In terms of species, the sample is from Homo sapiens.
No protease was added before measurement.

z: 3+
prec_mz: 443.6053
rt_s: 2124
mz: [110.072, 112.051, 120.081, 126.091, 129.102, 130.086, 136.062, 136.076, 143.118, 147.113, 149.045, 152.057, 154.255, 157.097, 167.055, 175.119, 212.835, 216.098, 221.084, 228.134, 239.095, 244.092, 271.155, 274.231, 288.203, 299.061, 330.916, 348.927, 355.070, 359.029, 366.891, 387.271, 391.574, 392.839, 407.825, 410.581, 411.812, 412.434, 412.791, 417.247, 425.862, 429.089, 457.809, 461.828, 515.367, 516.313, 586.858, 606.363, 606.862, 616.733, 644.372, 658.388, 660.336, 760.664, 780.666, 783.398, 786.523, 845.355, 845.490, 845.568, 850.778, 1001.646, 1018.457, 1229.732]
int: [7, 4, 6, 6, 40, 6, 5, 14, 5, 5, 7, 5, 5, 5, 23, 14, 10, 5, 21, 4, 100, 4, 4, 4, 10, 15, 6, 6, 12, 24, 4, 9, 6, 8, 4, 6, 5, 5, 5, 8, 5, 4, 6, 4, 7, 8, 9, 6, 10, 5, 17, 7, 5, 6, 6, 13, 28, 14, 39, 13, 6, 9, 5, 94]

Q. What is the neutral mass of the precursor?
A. The expression (m/z − 1.00728) × 3 evaluates to 1327.794 Da.

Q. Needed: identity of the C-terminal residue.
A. Arginine (R).

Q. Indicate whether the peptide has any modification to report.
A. No modifications to list.

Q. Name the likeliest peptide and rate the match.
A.
- VGGNSKGTLKVLR (confidence 99%)

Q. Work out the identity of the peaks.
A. 129.102 is a2+, 157.097 is b2+, 175.119 is y1+, 288.203 is y2+, 387.271 is y3+, 391.574 is y11+++, 410.581 is y12+++, 457.809 is y8++, 515.367 is y4+, 586.858 is y11++, 606.363 is y12-H2O++, 606.862 is y12-NH3++, 786.523 is y7+, 1001.646 is y9+, 1229.732 is y12+